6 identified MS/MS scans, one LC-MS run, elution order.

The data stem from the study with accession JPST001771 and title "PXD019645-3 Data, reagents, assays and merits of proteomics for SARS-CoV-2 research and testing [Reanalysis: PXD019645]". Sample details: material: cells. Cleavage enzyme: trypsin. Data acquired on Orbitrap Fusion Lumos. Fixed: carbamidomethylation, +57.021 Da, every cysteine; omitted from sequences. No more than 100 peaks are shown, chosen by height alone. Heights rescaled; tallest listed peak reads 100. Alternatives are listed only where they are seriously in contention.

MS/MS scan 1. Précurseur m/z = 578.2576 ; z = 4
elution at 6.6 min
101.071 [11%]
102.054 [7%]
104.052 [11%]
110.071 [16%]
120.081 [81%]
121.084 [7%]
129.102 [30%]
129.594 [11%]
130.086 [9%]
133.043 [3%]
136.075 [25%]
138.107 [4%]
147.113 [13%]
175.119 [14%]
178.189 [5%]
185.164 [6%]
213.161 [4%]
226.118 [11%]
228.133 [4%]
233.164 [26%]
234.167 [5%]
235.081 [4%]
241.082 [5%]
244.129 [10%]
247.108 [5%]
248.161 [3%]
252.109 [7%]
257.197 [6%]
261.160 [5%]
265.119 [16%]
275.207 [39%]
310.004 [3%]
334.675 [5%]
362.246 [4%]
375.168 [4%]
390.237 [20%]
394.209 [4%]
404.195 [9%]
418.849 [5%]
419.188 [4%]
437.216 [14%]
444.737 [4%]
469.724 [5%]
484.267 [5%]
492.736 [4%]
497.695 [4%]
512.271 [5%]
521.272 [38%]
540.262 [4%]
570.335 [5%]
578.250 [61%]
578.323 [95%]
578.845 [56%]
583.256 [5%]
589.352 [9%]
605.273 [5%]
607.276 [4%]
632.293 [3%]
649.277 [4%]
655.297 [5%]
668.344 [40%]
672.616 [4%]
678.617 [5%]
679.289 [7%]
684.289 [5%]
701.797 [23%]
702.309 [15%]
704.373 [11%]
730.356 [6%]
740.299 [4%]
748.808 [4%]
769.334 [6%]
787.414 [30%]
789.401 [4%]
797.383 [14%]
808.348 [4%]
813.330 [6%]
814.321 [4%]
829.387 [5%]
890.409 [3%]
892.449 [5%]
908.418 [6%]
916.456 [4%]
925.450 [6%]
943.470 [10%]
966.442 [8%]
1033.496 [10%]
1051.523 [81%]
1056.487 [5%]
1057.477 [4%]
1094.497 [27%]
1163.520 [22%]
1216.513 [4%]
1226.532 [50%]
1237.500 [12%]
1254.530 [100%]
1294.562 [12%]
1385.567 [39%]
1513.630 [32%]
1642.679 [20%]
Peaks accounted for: imm. Q (101.071) | imm. E (102.054) | imm. M (104.052) | imm. H (110.071) | imm. F (120.081) | imm. F+i (121.084) | y1-H2O (129.102) | y2-NH3^2 (129.594) | y1-NH3 (130.086) | imm. C(cam) (133.043) | y2^2 (138.107) | y1 (147.113) | LN internal (228.133) | a2 (233.164) | a2+i (234.167) | DK internal (244.129) | NH internal (252.109) | y2-H2O (257.197) | b2 (261.160) | y2 (275.207) | y5^2 (334.675) | MDK internal (375.168) | y3 (390.237) | b10^3 (418.849) | y4 (521.272) | y5 (668.344) | b11-H2O^2 (684.289) | b12-NH3^2 (748.808) | y6 (797.383) | b13-NH3^2 (813.330) | b7 (829.387) | y7-NH3 (908.418) | y7 (925.450) | b8 (966.442) | y8 (1056.487) | b9 (1094.497) | y9 (1216.513) | a10 (1226.532) | b10-NH3 (1237.500) | b10 (1254.530) | b11 (1385.567) | b12 (1513.630) | b13 (1642.679)
Possible sequences:
1. FLNHSTEHQCMQEFMDKK [99%]
Share of listed intensity explained: 52%
Cleavages seen: 12 of 17
Neutral mass: 2309.001 Da

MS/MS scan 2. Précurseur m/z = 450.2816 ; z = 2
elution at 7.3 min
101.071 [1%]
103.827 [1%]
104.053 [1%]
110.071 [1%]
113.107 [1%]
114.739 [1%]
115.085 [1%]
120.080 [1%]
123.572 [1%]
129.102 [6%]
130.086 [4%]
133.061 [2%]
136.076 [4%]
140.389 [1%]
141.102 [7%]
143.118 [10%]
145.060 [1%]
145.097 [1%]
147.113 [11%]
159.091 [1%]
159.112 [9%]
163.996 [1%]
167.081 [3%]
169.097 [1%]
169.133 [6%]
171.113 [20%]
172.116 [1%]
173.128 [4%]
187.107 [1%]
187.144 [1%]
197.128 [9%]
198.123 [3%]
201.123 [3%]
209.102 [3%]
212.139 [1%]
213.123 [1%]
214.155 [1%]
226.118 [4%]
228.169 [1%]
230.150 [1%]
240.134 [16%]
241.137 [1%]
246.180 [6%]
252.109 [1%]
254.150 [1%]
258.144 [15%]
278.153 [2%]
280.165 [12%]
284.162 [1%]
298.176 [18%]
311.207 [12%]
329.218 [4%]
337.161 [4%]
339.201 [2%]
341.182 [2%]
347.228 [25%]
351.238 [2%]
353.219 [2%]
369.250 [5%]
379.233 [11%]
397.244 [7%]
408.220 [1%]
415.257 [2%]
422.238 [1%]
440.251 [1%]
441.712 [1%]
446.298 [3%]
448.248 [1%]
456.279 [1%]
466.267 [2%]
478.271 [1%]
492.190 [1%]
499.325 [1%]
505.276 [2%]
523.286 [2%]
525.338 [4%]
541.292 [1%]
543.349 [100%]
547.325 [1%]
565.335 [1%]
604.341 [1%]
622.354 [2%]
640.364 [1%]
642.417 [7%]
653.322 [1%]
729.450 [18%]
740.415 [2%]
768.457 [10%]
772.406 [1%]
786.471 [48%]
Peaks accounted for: y1-H2O (129.102) | y1-NH3 (130.086) | a2 (143.118) | GS internal (145.060) | y1 (147.113) | SV-CO internal (159.112) | SV-H2O internal (169.097) | VP-CO internal (169.133) | b2 (171.113) | b2+i (172.116) | VT-CO internal (173.128) | SV internal (187.107) | VP internal (197.128) | VT internal (201.123) | y2-H2O (228.169) | a3 (230.150) | b3-H2O (240.134) | b3-H2O+i (241.137) | y2 (246.180) | b3 (258.144) | PVT-H2O internal (280.165) | SVP internal (284.162) | PVT internal (298.176) | y3-H2O (329.218) | b4-H2O (339.201) | GSVP internal (341.182) | y3 (347.228) | VPVT internal (397.244) | y4 (446.298) | y5-H2O (525.338) | y5 (543.349) | y6 (642.417) | y7 (729.450) | y8-H2O (768.457) | y8 (786.471)
Possible sequences:
1. LGSVPVTVK [99%]
Share of listed intensity explained: 78%
Cleavages seen: 8 of 8
Neutral mass: 898.549 Da

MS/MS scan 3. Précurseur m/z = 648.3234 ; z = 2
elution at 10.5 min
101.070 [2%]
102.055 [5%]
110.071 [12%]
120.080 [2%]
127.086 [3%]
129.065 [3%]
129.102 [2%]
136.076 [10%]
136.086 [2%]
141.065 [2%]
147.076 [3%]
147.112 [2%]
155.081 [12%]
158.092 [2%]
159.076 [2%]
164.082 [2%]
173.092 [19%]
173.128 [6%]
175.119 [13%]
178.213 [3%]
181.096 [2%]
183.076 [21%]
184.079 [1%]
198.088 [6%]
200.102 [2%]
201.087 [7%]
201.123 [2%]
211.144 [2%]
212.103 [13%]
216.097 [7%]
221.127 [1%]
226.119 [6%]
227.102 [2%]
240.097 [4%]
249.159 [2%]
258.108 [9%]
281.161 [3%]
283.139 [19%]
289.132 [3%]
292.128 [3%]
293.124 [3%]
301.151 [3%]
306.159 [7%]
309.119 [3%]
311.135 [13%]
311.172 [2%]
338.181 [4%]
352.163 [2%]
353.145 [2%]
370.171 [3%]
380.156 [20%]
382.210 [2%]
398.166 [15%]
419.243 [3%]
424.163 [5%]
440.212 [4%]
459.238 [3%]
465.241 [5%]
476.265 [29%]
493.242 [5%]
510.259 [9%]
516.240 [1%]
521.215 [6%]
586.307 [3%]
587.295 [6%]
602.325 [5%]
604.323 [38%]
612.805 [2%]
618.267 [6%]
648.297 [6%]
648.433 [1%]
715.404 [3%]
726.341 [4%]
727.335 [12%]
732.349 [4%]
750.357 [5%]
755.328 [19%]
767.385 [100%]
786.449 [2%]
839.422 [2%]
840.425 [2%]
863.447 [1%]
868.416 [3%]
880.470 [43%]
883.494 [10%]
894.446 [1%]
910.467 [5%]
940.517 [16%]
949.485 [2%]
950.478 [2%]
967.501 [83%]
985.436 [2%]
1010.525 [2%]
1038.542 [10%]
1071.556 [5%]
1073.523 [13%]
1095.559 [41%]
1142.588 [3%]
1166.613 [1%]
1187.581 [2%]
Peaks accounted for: imm. Q (101.070) | a1 (102.055) | AG internal (129.065) | imm. Y (136.076) | AS-H2O internal (141.065) | y1-NH3 (158.092) | AS internal (159.076) | a2 (173.092) | SL-CO internal (173.128) | y1 (175.119) | b2-H2O (183.076) | b2-H2O+i (184.079) | GAS-H2O internal (198.088) | AGA internal (200.102) | b2 (201.087) | SL internal (201.123) | GAS internal (216.097) | b3-H2O (240.097) | b3 (258.108) | y2-NH3 (289.132) | YQ internal (292.128) | y2 (306.159) | b4-H2O (311.135) | b5-H2O (398.166) | y3 (419.243) | y4-NH3 (459.238) | y4 (476.265) | y5-NH3 (587.295) | y5 (604.323) | y6-NH3 (750.357) | y6 (767.385) | y7-NH3 (863.447) | y7 (880.470) | y8-H2O (949.485) | y8-NH3 (950.478) | y8 (967.501) | y9 (1038.542) | y10 (1095.559)
Possible sequences:
1. EAGASLYQGLMR [99%]
Share of listed intensity explained: 64%
Cleavages seen: 10 of 11
Neutral mass: 1294.632 Da

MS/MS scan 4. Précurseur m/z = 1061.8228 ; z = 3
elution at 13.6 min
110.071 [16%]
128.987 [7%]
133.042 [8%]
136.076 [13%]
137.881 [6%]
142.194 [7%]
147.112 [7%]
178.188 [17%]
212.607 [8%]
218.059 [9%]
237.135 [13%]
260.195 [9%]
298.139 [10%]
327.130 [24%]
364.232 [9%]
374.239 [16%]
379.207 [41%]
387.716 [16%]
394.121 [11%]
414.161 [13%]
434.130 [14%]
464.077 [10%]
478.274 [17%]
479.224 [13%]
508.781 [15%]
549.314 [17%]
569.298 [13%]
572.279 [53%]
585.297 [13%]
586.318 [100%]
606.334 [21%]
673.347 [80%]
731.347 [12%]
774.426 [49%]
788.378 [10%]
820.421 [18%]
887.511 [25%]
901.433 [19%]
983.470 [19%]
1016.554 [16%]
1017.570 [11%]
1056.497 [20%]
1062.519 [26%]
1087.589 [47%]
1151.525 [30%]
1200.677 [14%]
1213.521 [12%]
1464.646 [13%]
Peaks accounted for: imm. H (110.071) | imm. C(cam) (133.042) | imm. Y (136.076) | y1 (147.112) | CG internal (218.059) | HV internal (237.135) | y2 (260.195) | PDN internal (327.130) | y3 (374.239) | b3 (379.207) | b8^2 (387.716) | YDD internal (394.121) | SPDN internal (414.161) | SCGE internal (434.130) | b4 (478.274) | b10^2 (508.781) | b5 (549.314) | y5-NH3 (569.298) | y5 (586.318) | b6 (606.334) | y6 (673.347) | b8 (774.426) | y7 (820.421) | b9 (887.511) | y8 (983.470) | b10 (1016.554) | b11 (1087.589) | b12 (1200.677) | y10 (1213.521)
Possible sequences:
1. LQHVAGPALEALSCGESSYDDYFSPDNLK [99%]
Share of listed intensity explained: 70%
Cleavages seen: 17 of 28
Neutral mass: 3182.447 Da

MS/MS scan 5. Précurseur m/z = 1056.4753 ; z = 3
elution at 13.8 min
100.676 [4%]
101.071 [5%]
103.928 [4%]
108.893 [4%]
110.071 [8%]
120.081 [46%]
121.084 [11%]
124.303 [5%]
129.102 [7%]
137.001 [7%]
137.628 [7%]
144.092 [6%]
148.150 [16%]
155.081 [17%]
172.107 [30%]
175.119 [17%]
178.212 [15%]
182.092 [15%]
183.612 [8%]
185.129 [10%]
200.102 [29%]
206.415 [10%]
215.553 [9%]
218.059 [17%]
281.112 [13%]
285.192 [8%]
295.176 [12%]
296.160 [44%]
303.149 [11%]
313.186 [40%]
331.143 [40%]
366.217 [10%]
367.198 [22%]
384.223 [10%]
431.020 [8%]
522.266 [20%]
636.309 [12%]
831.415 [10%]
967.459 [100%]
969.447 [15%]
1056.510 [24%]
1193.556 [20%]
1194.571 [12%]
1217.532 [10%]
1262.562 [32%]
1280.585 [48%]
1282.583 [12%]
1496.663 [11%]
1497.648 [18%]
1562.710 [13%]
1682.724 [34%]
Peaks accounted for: a1 (101.071) | imm. H (110.071) | imm. F (120.081) | imm. F+i (121.084) | a2 (172.107) | y1 (175.119) | b2-H2O (182.092) | AL internal (185.129) | b2 (200.102) | GC internal (218.059) | a3 (285.192) | b3-H2O (295.176) | b3-NH3 (296.160) | b3 (313.186) | b4-NH3 (367.198) | b4 (384.223) | y4 (522.266) | y5 (636.309) | y8 (967.459) | y10 (1193.556) | b12-H2O (1217.532) | y11 (1280.585) | y13 (1496.663)
Possible sequences:
1. QALAFGDSEGCVHLWTDSPEPSFNPYSR [90%]
Share of listed intensity explained: 59%
Cleavages seen: 10 of 27
Neutral mass: 3166.404 Da

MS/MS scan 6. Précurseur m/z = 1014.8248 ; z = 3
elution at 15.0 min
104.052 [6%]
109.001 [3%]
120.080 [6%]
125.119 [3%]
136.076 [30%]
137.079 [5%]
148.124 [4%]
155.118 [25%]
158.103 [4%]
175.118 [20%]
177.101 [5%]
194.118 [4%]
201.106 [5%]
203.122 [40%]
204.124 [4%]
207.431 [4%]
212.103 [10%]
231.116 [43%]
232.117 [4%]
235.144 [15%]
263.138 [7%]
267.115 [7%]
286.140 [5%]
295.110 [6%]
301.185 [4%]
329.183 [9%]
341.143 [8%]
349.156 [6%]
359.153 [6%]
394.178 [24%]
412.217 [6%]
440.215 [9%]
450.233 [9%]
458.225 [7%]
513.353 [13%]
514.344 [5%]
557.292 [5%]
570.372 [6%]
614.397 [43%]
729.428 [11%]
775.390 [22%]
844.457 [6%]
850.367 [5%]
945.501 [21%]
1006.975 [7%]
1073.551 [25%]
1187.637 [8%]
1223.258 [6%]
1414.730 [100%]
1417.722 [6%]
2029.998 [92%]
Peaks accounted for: imm. M (104.052) | imm. F (120.080) | imm. Y (136.076) | imm. Y+i (137.079) | y1 (175.118) | a2 (203.122) | a2+i (204.124) | b2 (231.116) | b2+i (232.117) | YV-CO internal (235.144) | YV internal (263.138) | MY-CO internal (267.115) | VEG internal (286.140) | MY internal (295.110) | GTAV internal (329.183) | EGTA internal (359.153) | b3 (394.178) | LQTD internal (458.225) | y4 (513.353) | y5 (614.397) | y6 (729.428) | y7 (844.457) | y8 (945.501) | y9 (1073.551) | y12 (1414.730)
Possible sequences:
1. VMYVEGTAVVMGFEDPMLQTDDTPIKR [90%]
Share of listed intensity explained: 63%
Cleavages seen: 10 of 26
Neutral mass: 3041.453 Da